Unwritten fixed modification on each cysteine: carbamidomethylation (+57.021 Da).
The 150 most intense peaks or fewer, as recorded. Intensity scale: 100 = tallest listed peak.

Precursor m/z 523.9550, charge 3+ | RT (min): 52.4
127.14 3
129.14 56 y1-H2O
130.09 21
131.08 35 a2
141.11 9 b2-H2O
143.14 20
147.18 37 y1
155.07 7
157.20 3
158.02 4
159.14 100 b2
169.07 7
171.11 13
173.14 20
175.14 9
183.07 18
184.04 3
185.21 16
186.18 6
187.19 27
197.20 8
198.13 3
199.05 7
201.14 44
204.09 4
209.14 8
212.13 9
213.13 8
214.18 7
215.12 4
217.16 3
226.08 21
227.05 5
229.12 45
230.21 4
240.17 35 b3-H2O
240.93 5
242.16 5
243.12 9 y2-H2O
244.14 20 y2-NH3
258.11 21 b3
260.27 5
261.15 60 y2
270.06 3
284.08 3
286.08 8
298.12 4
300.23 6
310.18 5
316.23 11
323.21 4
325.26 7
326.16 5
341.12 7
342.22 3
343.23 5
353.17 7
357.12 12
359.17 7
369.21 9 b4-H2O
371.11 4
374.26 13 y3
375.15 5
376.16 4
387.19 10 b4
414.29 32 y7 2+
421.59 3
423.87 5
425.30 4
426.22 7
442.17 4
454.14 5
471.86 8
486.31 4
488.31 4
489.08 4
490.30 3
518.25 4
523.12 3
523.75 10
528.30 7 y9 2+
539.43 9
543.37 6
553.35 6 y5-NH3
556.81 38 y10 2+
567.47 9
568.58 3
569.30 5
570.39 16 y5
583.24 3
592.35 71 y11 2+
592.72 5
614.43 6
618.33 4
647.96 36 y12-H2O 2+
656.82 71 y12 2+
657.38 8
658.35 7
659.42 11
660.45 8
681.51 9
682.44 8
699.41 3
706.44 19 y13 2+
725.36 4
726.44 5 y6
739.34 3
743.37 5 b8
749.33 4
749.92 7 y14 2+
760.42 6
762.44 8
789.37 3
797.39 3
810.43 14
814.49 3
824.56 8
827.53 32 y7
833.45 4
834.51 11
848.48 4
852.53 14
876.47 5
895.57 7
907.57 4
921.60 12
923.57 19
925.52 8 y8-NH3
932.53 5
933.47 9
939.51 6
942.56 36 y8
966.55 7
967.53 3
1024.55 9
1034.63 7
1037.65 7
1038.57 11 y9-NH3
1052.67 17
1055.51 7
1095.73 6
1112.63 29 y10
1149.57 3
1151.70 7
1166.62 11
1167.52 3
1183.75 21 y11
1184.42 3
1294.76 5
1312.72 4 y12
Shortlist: {"ASVEAGLDTRPVINK": 0.99}
Modifications: none
Formula: C67H116N20O23
Intensity explained: 49%
Cleavages seen: 13 of 14
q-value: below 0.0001
Source protein: V-type proton ATPase subunit a (AB1Y20_021583, A0AB34JLY0)
Location: 344-358
Stretches of unproven order: P11-V12

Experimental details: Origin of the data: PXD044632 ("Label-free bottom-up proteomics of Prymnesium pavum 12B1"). The sample comes from Prymnesium parvum. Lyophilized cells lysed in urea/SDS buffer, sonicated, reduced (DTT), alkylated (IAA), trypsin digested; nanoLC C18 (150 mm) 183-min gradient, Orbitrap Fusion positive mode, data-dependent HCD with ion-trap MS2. Sample conditions: strain: 12B1; material: lyophilized cell pellet; extract: tryptic peptides (urea/SDS lysate). The proteins were cleaved with trypsin. Tandem mass spectra were obtained on Orbitrap Fusion by means of HCD fragmentation. Fragment masses are of low resolution, good to about 0.5 m/z.